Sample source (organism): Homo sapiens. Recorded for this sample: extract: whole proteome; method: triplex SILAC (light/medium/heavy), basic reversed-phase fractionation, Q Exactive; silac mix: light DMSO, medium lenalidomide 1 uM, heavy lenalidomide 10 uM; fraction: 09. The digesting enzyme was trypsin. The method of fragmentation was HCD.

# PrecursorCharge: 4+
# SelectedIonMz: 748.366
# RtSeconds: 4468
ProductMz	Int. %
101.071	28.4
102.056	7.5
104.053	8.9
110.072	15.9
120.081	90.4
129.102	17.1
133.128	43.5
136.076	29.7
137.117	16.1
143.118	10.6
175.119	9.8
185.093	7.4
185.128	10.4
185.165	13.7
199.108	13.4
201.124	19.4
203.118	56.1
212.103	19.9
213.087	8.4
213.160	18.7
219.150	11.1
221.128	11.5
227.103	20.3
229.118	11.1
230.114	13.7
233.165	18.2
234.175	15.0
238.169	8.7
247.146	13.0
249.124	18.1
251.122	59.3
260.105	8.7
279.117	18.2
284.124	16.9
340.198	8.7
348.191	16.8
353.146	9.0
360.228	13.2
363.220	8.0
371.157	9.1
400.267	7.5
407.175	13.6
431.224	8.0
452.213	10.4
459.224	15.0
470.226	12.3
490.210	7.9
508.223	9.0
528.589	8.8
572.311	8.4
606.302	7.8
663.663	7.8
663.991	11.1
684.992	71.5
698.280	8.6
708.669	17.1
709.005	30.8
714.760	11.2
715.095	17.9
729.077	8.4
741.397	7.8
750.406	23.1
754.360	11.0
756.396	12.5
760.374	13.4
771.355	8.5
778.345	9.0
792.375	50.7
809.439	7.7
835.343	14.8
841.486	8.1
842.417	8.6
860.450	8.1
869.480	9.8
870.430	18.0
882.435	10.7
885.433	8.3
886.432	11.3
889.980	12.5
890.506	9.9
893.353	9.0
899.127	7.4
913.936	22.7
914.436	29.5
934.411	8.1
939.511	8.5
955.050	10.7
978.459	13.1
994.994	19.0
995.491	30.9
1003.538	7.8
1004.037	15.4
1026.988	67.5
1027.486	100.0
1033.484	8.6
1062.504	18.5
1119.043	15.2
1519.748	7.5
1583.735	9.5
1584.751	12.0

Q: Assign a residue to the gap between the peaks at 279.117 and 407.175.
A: Gap 128.058: glutamine (Q), residue mass 128.059.

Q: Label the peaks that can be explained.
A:
101.07 → imm Q
102.06 → imm E
104.05 → imm M
110.07 → imm H
120.08 → imm F
136.08 → imm Y
175.12 → y1
251.12 → a2
279.12 → b2
284.12 → PEG internal
340.20 → PNK internal
348.19 → TFV internal
360.23 → FVL internal
371.16 → PEGS internal
407.18 → b3
470.23 → PEGSV internal
490.21 → b4-H2O
508.22 → b4
528.59 → y12^3
684.99 → y17^3
708.67 → y18^3
709.01 → y18^3+i
754.36 → b6
760.37 → y12-CH4SO^2
771.36 → y6-CH4SO
792.38 → y12^2
835.34 → y6
885.43 → y14^2
913.94 → y15^2
914.44 → y15^2+i
934.41 → y7
978.46 → y16^2
1026.99 → y17^2
1027.49 → y17^2+i
1033.48 → y8-CH4SO
1062.50 → y18^2
1119.04 → y19^2
1519.75 → y12-CH4SO
1583.74 → y12
1584.75 → y12+i

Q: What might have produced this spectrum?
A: {"FMQTFVLAPEGSVPNKFYVHNDM(+15.99)FR": "99%"}

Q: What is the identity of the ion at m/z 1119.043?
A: The ion y19^2 gives the peak at m/z 1119.043; it corresponds to the last 19 residues (LAPEGSVPNKFYVHNDMFR), charge 2+.

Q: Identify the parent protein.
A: Ras GTPase-activating protein-binding protein 2 (G3BP2, Q9UN86), residues 108 to 132.

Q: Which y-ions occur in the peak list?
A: y1, y6, y7, y12, y14, y15, y16, y17, y18 and y19.